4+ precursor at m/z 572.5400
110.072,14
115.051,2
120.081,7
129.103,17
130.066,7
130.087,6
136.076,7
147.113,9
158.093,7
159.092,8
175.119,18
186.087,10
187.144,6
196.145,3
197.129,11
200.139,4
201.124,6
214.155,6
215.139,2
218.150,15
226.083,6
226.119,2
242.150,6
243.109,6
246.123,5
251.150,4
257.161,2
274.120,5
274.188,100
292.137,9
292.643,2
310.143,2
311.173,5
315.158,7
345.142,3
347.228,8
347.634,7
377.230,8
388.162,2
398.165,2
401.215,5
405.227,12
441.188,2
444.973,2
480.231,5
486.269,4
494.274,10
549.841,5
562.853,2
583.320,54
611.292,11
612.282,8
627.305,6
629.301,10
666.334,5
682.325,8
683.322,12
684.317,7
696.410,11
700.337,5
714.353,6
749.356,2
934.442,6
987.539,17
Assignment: QLSWNAANATQDPGHLPPDVR
Confidence in the match: 90%
Molecular formula: C99H151N31O32
Theoretical neutral mass: 2286.1141 Da
Backbone bonds with an ion: 10 of 20
Protein: G-protein-signaling modulator 1 (GPSM1, Q86YR5)
Position in protein: 162-182
Order not fixed by the main ion series: Q1-L2, S3-N5, A7-A9, T10-D12, P13-H15, P18-D19
Matched peaks: imm H = 110.072, y1-17 = 158.093, imm W = 159.092, y1 = 175.119, NA internal = 186.087, LS internal = 201.124, a2 = 214.155, b2 = 242.150, SW-28 internal = 246.123, HL internal = 251.150, y2-17 = 257.161, SW internal = 274.120, y2 = 274.188, PPD internal = 310.143, b3-18 = 311.173, TQD internal = 345.142, SWN internal = 388.162, QDPG internal = 398.165, PGHL internal = 405.227, y4 = 486.269, y9^2 = 494.274, y5 = 583.320, b5-18 = 611.292, b5-17 = 612.282, b5 = 629.301, y12^2 = 666.334, b6-18 = 682.325, b6-17 = 683.322, y6 = 696.410, b6 = 700.337, y9 = 987.539

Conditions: The analysed material came from Homo sapiens. Proteins were cut into peptides with trypsin. Precursor fragmentation: HCD.